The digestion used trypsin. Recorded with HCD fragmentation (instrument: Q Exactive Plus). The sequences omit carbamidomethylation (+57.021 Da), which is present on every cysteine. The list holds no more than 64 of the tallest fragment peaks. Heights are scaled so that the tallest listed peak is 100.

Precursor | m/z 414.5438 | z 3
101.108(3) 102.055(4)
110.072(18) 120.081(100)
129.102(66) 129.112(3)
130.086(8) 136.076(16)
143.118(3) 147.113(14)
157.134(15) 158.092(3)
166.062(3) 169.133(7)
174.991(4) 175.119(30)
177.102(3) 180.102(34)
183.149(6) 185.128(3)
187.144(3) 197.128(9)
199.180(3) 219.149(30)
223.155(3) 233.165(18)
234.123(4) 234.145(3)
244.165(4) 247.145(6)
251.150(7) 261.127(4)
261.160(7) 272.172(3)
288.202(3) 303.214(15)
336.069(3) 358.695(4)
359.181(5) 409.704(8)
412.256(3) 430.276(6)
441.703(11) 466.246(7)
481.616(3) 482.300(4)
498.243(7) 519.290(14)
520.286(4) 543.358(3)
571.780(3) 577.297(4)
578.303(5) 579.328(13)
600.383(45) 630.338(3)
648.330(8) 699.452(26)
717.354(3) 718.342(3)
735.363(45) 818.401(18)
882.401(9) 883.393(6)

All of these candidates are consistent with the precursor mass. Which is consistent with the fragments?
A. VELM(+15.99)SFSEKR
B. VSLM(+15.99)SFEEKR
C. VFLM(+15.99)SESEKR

Candidate C, VFLM(+15.99)SESEKR. How many b and y ions match? 4 for A, 3 for B and 10 for C.

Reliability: 99%
Peaks accounted for: 101.108 [immonium K] | 102.055 [immonium E] | 120.081 [immonium F] | 129.112 [immonium R] | 158.092 [y1-NH3] | 175.119 [y1] | 219.149 [a2] | 247.145 [b2] | 303.214 [y2] | 359.181 [y6-H2O(2+)] | 409.704 [y7-CH4SO(2+)] | 441.703 [y7(2+)] | 466.246 [y8-CH4SO(2+)] | 498.243 [y8(2+)] | 519.290 [y4] | 571.780 [y9(2+)] | 648.330 [y5] | 717.354 [y6-H2O] | 718.342 [y6-NH3] | 735.363 [y6] | 818.401 [y7-CH4SO] | 882.401 [y7]